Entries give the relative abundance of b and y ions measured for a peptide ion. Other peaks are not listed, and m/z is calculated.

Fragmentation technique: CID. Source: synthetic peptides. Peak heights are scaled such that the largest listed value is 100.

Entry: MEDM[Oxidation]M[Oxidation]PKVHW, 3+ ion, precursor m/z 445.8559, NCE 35
205.097 9 y1
221.116 1 y3++
261.090 11 b2
285.163 1 y4++
342.156 2 y2
376.117 5 b3
407.207 2 y6++
448.172 1 b7++
480.725 17 y7++
497.706 1 b8++
523.153 1 b4
538.239 100 y8++
566.235 24 b9++
602.760 89 y9++
666.372 1 y5
670.188 1 b5
813.408 1 y6
994.404 1 b8

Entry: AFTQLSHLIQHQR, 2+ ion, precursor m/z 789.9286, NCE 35
303.178 12 y2
320.160 4 b3
393.201 2 b7++
440.236 32 y3
448.219 3 b4
466.265 3 y7++
506.285 2 b9++
509.781 5 y8++
561.303 10 b5
566.323 15 y9++
568.295 72 y4
570.314 5 b10++
630.352 20 y10++
638.844 7 b11++
648.335 8 b6
680.876 38 y11++
681.379 98 y5
702.873 9 b12++
754.410 19 y12++
785.394 1 b7
794.463 8 y6
898.478 62 b8
931.522 60 y7
1011.562 48 b9
1018.554 100 y8
1131.638 28 y9
1139.621 38 b10
1259.697 8 y10
1276.680 12 b11
1360.744 3 y11
1404.738 11 b12

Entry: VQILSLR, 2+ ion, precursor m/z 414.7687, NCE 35
175.119 1 y1
228.134 49 b2
244.663 1 y4++
288.203 2 y2
301.205 1 y5++
341.218 17 b3
365.235 5 y6++
375.235 11 y3
454.302 4 b4
488.319 32 y4
541.334 1 b5
601.403 100 y5
654.419 1 b6
729.462 2 y6